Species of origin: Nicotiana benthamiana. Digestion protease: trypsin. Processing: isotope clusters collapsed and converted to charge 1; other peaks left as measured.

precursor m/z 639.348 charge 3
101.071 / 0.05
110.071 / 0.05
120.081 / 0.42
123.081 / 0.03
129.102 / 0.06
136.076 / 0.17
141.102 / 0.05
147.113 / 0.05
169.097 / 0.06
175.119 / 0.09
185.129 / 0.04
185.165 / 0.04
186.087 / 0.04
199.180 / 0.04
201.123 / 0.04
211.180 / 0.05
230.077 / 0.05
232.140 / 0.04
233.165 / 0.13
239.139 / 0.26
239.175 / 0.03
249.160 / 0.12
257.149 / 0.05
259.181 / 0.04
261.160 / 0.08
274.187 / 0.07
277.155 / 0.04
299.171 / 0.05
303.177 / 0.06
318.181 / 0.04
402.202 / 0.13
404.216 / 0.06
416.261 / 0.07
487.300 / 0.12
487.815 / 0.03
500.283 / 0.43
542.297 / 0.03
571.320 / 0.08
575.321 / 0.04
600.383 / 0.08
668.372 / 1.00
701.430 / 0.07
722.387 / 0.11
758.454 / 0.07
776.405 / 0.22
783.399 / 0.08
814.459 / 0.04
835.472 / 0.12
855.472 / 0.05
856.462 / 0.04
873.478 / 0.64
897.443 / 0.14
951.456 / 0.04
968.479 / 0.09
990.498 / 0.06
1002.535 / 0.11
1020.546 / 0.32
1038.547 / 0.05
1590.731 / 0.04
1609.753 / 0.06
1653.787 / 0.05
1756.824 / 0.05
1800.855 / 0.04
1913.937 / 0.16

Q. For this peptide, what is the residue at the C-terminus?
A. Arginine [R].

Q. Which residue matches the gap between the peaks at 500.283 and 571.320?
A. Spacing 71.037 -> alanine (A), residue mass 71.037.

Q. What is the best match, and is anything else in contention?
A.
* YLQGLFLLANDPAPEVR, confident, 99%

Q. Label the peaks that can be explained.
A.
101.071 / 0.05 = imm Q
110.071 / 0.05 = ?
120.081 / 0.42 = imm F
123.081 / 0.03 = ?
129.102 / 0.06 = ?
136.076 / 0.17 = imm Y
141.102 / 0.05 = internal-PA-CO
147.113 / 0.05 = ?
169.097 / 0.06 = internal-PA
175.119 / 0.09 = y1
185.129 / 0.04 = internal-LA
185.165 / 0.04 = ?
186.087 / 0.04 = internal-QG
199.180 / 0.04 = ?
201.123 / 0.04 = ?
211.180 / 0.05 = ?
230.077 / 0.05 = internal-ND
232.140 / 0.04 = ?
233.165 / 0.13 = internal-LF-CO
239.139 / 0.26 = ?
239.175 / 0.03 = ?
249.160 / 0.12 = a2
257.149 / 0.05 = ?
259.181 / 0.04 = ?
261.160 / 0.08 = internal-LF
274.187 / 0.07 = y2
277.155 / 0.04 = b2
299.171 / 0.05 = internal-LQG
303.177 / 0.06 = ?
318.181 / 0.04 = internal-GLF
402.202 / 0.13 = ?
404.216 / 0.06 = ?
416.261 / 0.07 = ?
487.300 / 0.12 = ?
487.815 / 0.03 = ?
500.283 / 0.43 = y4
542.297 / 0.03 = ?
571.320 / 0.08 = y5
575.321 / 0.04 = b5
600.383 / 0.08 = ?
668.372 / 1.00 = y6
701.430 / 0.07 = ?
722.387 / 0.11 = b6
758.454 / 0.07 = ?
776.405 / 0.22 = ?
783.399 / 0.08 = y7
814.459 / 0.04 = ?
835.472 / 0.12 = b7
855.472 / 0.05 = ?
856.462 / 0.04 = ?
873.478 / 0.64 = ?
897.443 / 0.14 = y8
951.456 / 0.04 = y9-NH3
968.479 / 0.09 = y9
990.498 / 0.06 = ?
1002.535 / 0.11 = ?
1020.546 / 0.32 = ?
1038.547 / 0.05 = ?
1590.731 / 0.04 = ?
1609.753 / 0.06 = ?
1653.787 / 0.05 = ?
1756.824 / 0.05 = ?
1800.855 / 0.04 = ?
1913.937 / 0.16 = ?

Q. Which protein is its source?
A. Transportin-1 (LOC104239811, A0A1U7XLA3, Nicotiana sylvestris), residues 222 to 238 (other genes whose proteins hold it: 2).

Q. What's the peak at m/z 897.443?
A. m/z 897.443 is identified as y8, representing the last 8 residues (NDPAPEVR), charge 1+.